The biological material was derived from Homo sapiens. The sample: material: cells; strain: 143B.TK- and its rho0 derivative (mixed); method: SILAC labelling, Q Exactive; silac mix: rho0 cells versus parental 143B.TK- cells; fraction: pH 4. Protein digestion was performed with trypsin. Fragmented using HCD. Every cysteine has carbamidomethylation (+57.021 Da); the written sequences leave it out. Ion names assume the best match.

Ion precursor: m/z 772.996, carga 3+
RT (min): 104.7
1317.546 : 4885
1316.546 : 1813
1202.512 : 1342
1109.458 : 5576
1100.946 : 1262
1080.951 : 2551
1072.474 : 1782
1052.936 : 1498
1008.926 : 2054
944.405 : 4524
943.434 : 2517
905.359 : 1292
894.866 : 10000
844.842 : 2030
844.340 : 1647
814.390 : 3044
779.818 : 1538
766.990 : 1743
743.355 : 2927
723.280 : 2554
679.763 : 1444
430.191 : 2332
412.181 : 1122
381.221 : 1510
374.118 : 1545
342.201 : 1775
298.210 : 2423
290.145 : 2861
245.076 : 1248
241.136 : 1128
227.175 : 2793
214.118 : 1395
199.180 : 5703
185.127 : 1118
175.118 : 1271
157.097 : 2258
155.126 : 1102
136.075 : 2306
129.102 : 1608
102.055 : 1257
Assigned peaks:
- 102.055: E immonium
- 129.102: a2
- 136.075: Y immonium
- 157.097: b2
- 175.118: y1
- 214.118: b3
- 290.145: y2
- 412.181: b5-H2O
- 430.191: b5
- 679.763: y12++
- 723.280: y13++
- 766.990: parent-H2O+++
- 779.818: y14++
- 844.340: y15++
- 844.842: y15++ isotope
- 894.866: y16++
- 905.359: y7
- 944.405: y17++
- 1008.926: y18++
- 1080.951: y20++
- 1100.946: y21-NH3++
- 1109.458: y21++
Interpretation: VGGSEVTELSGSGHDSSYYDDR
Chance of being right: 99%
Intensity explained: 58%
Backbone bonds with an ion: 13 of 21
Source protein: Bromodomain-containing protein 9 (BRD9, Q9H8M2)
Species: Homo sapiens
Neutral mass: 2315.966 Da